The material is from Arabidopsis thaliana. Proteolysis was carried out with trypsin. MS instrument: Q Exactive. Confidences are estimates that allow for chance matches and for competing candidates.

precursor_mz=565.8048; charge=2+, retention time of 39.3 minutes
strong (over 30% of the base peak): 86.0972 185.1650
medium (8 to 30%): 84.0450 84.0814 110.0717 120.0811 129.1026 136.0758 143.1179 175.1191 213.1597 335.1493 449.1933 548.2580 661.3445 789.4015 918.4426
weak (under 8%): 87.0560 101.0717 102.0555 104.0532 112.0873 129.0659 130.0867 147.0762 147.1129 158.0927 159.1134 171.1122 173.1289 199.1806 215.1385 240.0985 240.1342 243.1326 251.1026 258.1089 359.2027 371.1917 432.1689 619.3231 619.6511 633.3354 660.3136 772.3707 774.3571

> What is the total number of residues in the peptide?
Length: 9 residues.

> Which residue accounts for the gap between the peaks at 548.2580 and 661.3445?
Observed 113.0865, residue mass 113.0841, matched to leucine or isoleucine (L/I).

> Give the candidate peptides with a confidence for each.
- VLEQIVNC[Carbamidomethyl]R, 0.99

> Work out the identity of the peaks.
175.1191 y1 +R, 335.1493 y2 +C[Carbamidomethyl], 449.1933 y3 +N, 548.2580 y4 +V, 661.3445 y5 +I, 789.4015 y6 +Q, 918.4426 y7 +E, 213.1597 b2 +VL, 158.0927 y1-NH3, 432.1689 y3-NH3, 772.3707 y6-NH3, 185.1650 a2, 215.1385 int. LE-CO, 240.0985 int. EQ-H2O, 243.1326 int. LE, 258.1089 int. EQ, 371.1917 int. LEQ, 84.0450 imm. E-H2O, 86.0972 imm. L/I, 87.0560 imm. N, 101.0717 imm. Q, 102.0555 imm. E, 112.0873 imm. R-NH3